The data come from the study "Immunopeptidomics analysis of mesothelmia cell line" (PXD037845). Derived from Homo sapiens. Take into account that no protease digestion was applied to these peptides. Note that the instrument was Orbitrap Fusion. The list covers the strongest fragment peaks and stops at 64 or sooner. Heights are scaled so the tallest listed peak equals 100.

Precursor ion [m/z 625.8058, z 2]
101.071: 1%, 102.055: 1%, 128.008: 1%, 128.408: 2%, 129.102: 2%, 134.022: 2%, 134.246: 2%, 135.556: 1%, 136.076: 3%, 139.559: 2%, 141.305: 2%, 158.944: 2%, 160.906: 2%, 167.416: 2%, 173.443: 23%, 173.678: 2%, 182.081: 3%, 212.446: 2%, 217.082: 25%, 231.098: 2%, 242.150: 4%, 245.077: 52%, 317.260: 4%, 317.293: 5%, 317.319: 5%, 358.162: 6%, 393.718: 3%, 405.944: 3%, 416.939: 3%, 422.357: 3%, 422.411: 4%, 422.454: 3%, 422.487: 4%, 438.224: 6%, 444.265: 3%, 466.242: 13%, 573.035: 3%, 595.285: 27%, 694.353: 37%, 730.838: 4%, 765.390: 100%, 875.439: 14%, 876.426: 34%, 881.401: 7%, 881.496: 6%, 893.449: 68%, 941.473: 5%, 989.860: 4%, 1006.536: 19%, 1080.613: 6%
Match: DEIQAVERQY
Confidence in the match: confident, 99%
PTMs: none
Formula: C53H83N15O20
Bonds covered: 8 of 9
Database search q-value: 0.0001
Protein match: Cytoplasmic aconitate hydratase (ACO1, P21399)
Protein positions: 594-603
Measured neutral mass: 1249.597 Da
Fragment assignments:
101.071: 1% "imm Q", 102.055: 1% "imm E", 128.008: 1% "?", 128.408: 2% "?", 129.102: 2% "?", 134.022: 2% "?", 134.246: 2% "?", 135.556: 1% "?", 136.076: 3% "imm Y", 139.559: 2% "?", 141.305: 2% "?", 158.944: 2% "?", 160.906: 2% "?", 167.416: 2% "?", 173.443: 23% "?", 173.678: 2% "?", 182.081: 3% "y1", 212.446: 2% "?", 217.082: 25% "a2", 231.098: 2% "?", 242.150: 4% "int(IQ)", 245.077: 52% "b2", 317.260: 4% "?", 317.293: 5% "?", 317.319: 5% "?", 358.162: 6% "b3", 393.718: 3% "?", 405.944: 3% "?", 416.939: 3% "?", 422.357: 3% "?", 422.411: 4% "?", 422.454: 3% "?", 422.487: 4% "?", 438.224: 6% "y7-H2O++", 444.265: 3% "?", 466.242: 13% "y3", 573.035: 3% "?", 595.285: 27% "y4", 694.353: 37% "y5", 730.838: 4% "?", 765.390: 100% "y6", 875.439: 14% "y7-H2O", 876.426: 34% "y7-NH3", 881.401: 7% "?", 881.496: 6% "?", 893.449: 68% "y7", 941.473: 5% "b8", 989.860: 4% "?", 1006.536: 19% "y8", 1080.613: 6% "?"